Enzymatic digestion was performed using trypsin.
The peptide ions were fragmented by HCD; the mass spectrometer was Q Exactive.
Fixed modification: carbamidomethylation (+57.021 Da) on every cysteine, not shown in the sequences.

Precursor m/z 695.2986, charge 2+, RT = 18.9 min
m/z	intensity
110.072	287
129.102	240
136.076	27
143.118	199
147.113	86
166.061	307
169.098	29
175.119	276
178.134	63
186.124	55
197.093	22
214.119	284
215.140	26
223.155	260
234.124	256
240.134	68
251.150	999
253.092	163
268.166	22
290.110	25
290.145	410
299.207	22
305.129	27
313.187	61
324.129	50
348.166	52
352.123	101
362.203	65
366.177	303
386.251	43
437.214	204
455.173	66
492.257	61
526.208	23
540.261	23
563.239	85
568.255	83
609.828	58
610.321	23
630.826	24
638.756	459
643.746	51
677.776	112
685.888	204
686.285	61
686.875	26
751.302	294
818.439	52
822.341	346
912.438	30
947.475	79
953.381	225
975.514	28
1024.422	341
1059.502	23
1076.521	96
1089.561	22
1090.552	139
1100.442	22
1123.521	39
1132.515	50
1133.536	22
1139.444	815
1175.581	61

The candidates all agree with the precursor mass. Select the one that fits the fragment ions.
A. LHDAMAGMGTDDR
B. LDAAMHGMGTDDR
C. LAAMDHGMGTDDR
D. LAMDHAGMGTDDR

A, that is, LHDAMAGMGTDDR. Matched b and y fragment ions: 14 for A, 6 for B, 6 for C and 8 for D.

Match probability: 99%
Fragment ions:
110.072	imm H
175.119	y1+
223.155	a2+
251.150	b2+
253.092	HD internal
290.145	y2+
324.129	HDA internal
348.166	b3-H2O+
366.177	b3+
437.214	b4+
455.173	HDAM internal
540.261	a5+
563.239	y5+
568.255	b5+
638.756	y12++
686.285	prec-H2O++
751.302	y7+
822.341	y8+
953.381	y9+
1024.422	y10+
1100.442	b11+
1139.444	y11+